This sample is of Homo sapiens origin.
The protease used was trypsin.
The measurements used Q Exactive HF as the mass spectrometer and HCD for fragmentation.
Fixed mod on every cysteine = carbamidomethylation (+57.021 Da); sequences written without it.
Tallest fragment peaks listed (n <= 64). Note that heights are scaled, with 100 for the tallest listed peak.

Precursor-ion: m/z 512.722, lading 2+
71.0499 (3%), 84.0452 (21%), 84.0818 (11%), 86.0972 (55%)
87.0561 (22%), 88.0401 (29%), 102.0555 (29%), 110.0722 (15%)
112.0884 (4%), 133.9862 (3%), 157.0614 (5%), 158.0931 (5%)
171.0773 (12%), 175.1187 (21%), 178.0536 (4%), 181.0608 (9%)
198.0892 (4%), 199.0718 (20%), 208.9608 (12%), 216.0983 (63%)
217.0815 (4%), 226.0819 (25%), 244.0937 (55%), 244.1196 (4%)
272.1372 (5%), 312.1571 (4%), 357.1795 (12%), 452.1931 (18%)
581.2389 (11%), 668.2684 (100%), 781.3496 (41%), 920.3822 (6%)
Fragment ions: 84.0452 imm E-H2O, 86.0972 imm L/I, 87.0561 a1, 102.0555 imm E, 112.0884 imm R-NH3, 158.0931 y1-NH3, 175.1187 y1, 199.0718 int. SE-H2O, 216.0983 a2, 217.0815 int. SE, 226.0819 b2-H2O, 244.0937 b2, 272.1372 y2-NH3, 357.1795 b3, 452.1931 y3, 581.2389 y4, 668.2684 y5, 781.3496 y6
Proposed sequence: NEISEM[Dioxidation]NR - probable
Mods: dioxidation on M6; Backbone bonds with an ion: 5 of 7; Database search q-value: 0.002; Protein match: Keratin, type II cytoskeletal 7 (KRT7, P08729); Protein positions: 306-313; Organism: Homo sapiens